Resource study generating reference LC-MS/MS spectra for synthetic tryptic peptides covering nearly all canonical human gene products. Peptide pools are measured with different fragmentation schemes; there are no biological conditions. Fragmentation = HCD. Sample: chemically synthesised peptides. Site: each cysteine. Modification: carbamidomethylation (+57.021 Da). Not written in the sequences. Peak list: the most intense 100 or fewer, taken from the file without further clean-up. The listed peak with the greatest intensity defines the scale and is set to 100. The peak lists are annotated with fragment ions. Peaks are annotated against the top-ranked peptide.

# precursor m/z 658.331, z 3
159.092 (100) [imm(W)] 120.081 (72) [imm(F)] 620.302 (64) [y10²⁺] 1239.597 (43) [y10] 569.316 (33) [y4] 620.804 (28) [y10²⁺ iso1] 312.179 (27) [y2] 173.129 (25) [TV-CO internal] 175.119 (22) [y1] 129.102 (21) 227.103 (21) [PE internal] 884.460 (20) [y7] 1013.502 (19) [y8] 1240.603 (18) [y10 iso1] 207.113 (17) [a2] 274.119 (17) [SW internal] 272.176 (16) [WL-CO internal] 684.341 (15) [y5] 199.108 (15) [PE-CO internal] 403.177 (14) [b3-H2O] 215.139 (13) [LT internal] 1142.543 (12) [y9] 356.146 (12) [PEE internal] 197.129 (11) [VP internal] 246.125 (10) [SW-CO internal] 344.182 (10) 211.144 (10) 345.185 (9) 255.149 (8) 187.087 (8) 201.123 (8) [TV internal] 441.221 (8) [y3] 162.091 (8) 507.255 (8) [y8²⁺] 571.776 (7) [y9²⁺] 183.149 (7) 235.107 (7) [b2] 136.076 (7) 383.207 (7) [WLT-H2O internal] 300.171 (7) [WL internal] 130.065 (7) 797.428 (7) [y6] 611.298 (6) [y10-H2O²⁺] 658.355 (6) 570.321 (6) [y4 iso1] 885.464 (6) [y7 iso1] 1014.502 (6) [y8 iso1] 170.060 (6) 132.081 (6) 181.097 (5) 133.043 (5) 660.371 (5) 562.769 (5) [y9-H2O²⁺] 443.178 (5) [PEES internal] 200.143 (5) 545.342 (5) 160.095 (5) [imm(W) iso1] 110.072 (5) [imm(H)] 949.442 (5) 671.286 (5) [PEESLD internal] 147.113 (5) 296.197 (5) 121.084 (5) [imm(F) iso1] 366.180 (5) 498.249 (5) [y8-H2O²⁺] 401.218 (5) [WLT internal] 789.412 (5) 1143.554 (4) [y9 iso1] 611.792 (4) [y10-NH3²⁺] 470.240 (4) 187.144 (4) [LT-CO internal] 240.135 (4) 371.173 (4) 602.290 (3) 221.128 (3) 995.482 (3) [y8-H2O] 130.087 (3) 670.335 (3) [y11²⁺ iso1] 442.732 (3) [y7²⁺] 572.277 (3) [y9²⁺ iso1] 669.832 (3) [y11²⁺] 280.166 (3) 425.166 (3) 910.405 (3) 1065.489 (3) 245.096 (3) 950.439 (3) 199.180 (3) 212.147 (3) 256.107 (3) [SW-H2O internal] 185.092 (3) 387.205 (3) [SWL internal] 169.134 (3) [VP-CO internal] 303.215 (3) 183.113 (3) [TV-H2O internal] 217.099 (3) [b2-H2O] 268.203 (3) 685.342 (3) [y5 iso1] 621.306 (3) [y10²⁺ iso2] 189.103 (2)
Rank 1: FSWLTVPEESLDKEHR
Estimated probability: 0.99
Could also be: -
Intensity explained: 79%
Backbone bonds with an ion: 12 of 15
Observed mass: 1971.971 Da
Stretches of unproven order: F1-S2, W3-T5